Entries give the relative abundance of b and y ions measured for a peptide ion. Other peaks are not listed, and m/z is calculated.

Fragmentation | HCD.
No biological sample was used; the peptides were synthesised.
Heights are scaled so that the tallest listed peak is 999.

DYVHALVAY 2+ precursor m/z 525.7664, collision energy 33
MZ=182.081|INT=999 "y1"
MZ=253.118|INT=310 "y2"
MZ=279.098|INT=30 "b2"
MZ=350.177|INT=20 "b6++"
MZ=515.225|INT=250 "b4"
MZ=586.262|INT=699 "b5"
MZ=699.346|INT=659 "b6"
MZ=798.414|INT=350 "b7"
MZ=869.452|INT=110 "b8"

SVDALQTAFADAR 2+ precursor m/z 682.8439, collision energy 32
MZ=175.119|INT=90 "y1"
MZ=187.108|INT=410 "b2"
MZ=246.156|INT=829 "y2"
MZ=302.135|INT=799 "b3"
MZ=361.183|INT=90 "y3"
MZ=373.172|INT=569 "b4"
MZ=432.220|INT=140 "y4"
MZ=486.256|INT=100 "b5"
MZ=579.289|INT=350 "y5"
MZ=614.314|INT=20 "b6"
MZ=650.326|INT=440 "y6"
MZ=715.362|INT=10 "b7"
MZ=751.373|INT=949 "y7"
MZ=879.432|INT=999 "y8"
MZ=992.516|INT=380 "y9"
MZ=1063.553|INT=160 "y10"
MZ=1178.580|INT=330 "y11"

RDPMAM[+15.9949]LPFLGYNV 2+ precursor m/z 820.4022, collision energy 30
MZ=232.129|INT=599 "y2"
MZ=272.135|INT=170 "b2"
MZ=395.193|INT=90 "y3"
MZ=416.196|INT=150 "b7++"
MZ=452.214|INT=60 "y4"
MZ=464.723|INT=270 "b8++"
MZ=500.229|INT=90 "b4"
MZ=538.257|INT=220 "b9++"
MZ=565.298|INT=70 "y5"
MZ=571.266|INT=80 "b5"
MZ=594.799|INT=160 "b10++"
MZ=623.310|INT=220 "b11++"
MZ=704.841|INT=50 "b12++"
MZ=718.301|INT=290 "b6"
MZ=809.419|INT=250 "y7"
MZ=831.385|INT=999 "b7"
MZ=1075.506|INT=599 "b9"
MZ=1188.590|INT=500 "b10"
MZ=1245.612|INT=490 "b11"
MZ=1408.675|INT=240 "b12"

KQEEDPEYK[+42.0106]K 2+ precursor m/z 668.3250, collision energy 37
MZ=147.113|INT=170 "y1"
MZ=257.161|INT=100 "b2"
MZ=317.218|INT=599 "y2"
MZ=353.692|INT=30 "y5++"
MZ=386.203|INT=60 "b3"
MZ=480.282|INT=370 "y3"
MZ=515.246|INT=50 "b4"
MZ=609.324|INT=60 "y4"
MZ=630.273|INT=370 "b5"
MZ=706.377|INT=999 "y5"
MZ=821.404|INT=80 "y6"
MZ=856.368|INT=110 "b7"
MZ=950.447|INT=70 "y7"
MZ=1019.432|INT=110 "b8"
MZ=1079.489|INT=160 "y8"
MZ=1189.537|INT=60 "b9"
MZ=1207.548|INT=80 "y9"

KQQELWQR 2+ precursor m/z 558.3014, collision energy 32
MZ=175.119|INT=170 "y1"
MZ=257.161|INT=110 "b2"
MZ=303.178|INT=120 "y2"
MZ=385.219|INT=50 "b3"
MZ=489.257|INT=270 "y3"
MZ=494.254|INT=40 "y7++"
MZ=514.262|INT=30 "b4"
MZ=602.341|INT=260 "y4"
MZ=627.346|INT=50 "b5"
MZ=731.383|INT=330 "y5"
MZ=813.425|INT=30 "b6"
MZ=859.442|INT=999 "y6"
MZ=941.484|INT=20 "b7"
MZ=987.501|INT=729 "y7"

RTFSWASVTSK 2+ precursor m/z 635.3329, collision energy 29
MZ=147.113|INT=430 "y1"
MZ=234.145|INT=919 "y2"
MZ=335.193|INT=819 "y3"
MZ=375.190|INT=50 "b6++"
MZ=405.224|INT=40 "b3"
MZ=418.706|INT=130 "b7++"
MZ=434.261|INT=130 "y4"
MZ=492.257|INT=70 "b4"
MZ=518.764|INT=180 "b9++"
MZ=521.293|INT=150 "y5"
MZ=592.330|INT=130 "y6"
MZ=678.336|INT=180 "b5"
MZ=749.373|INT=470 "b6"
MZ=836.405|INT=739 "b7"
MZ=935.473|INT=999 "b8"
MZ=1012.510|INT=50 "y9"
MZ=1036.521|INT=839 "b9"
MZ=1113.557|INT=90 "y10"
MZ=1123.553|INT=400 "b10"

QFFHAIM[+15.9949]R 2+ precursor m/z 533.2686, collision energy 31
MZ=175.119|INT=307 "y1"
MZ=276.134|INT=359 "b2"
MZ=322.171|INT=640 "y5++"
MZ=395.705|INT=435 "y6++"
MZ=423.203|INT=256 "b3"
MZ=435.238|INT=307 "y3"
MZ=469.239|INT=230 "y7++"
MZ=506.276|INT=999 "y4"
MZ=631.299|INT=51 "b5"
MZ=643.334|INT=871 "y5"
MZ=790.403|INT=794 "y6"
MZ=937.471|INT=77 "y7"

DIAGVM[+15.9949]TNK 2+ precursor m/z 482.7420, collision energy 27
MZ=147.113|INT=20 "y1"
MZ=229.118|INT=370 "b2"
MZ=261.156|INT=10 "y2"
MZ=300.155|INT=70 "b3"
MZ=304.657|INT=10 "y5++"
MZ=357.177|INT=30 "b4"
MZ=362.203|INT=30 "y3"
MZ=368.687|INT=140 "y7++"
MZ=509.239|INT=100 "y4"
MZ=608.307|INT=50 "y5"
MZ=665.329|INT=380 "y6"
MZ=736.366|INT=999 "y7"

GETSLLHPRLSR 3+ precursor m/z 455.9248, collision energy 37
MZ=175.119|INT=280 "y1"
MZ=187.071|INT=480 "b2"
MZ=262.151|INT=40 "y2"
MZ=288.119|INT=40 "b3"
MZ=314.698|INT=450 "y5++"
MZ=375.235|INT=110 "y3"
MZ=383.228|INT=649 "y6++"
MZ=439.770|INT=799 "y7++"
MZ=496.312|INT=599 "y8++"
MZ=539.828|INT=999 "y9++"
MZ=552.812|INT=20 "b10++"
MZ=590.352|INT=829 "y10++"
MZ=628.389|INT=270 "y5"
MZ=765.448|INT=60 "y6"
MZ=878.532|INT=20 "y7"